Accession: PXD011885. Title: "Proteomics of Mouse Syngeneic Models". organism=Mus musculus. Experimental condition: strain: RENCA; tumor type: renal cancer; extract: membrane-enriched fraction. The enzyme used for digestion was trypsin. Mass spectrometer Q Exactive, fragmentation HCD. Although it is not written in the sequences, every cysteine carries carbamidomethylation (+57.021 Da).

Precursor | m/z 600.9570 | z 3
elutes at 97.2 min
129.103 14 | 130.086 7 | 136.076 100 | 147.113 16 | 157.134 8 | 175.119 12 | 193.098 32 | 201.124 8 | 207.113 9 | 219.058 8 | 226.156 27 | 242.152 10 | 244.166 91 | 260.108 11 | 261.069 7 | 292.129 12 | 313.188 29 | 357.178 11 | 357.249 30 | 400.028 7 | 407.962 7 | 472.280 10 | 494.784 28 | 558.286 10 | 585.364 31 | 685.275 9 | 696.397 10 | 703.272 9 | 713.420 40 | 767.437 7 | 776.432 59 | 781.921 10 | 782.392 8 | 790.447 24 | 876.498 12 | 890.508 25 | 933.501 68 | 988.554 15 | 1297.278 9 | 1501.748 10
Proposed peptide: MQDTSASFGYQLDLPK, 0.99
Error: +5.1 ppm
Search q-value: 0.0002
Organism: Mus musculus
What each peak is: y1 +K 147.113, y2 +P 244.166, y3 +L 357.249, y4 +D 472.280, y5 +L 585.364, y6 +Q 713.420, y7 +Y 876.498, y8 +G 933.501, b2 +MQ 260.108, y1-H2O 129.103, y1-NH3 130.086, y2-H2O 226.156, y6-NH3 696.397, b7-H2O 703.272, internal QL 242.152, internal YQ 292.129, internal QLD 357.178, Y immonium 136.076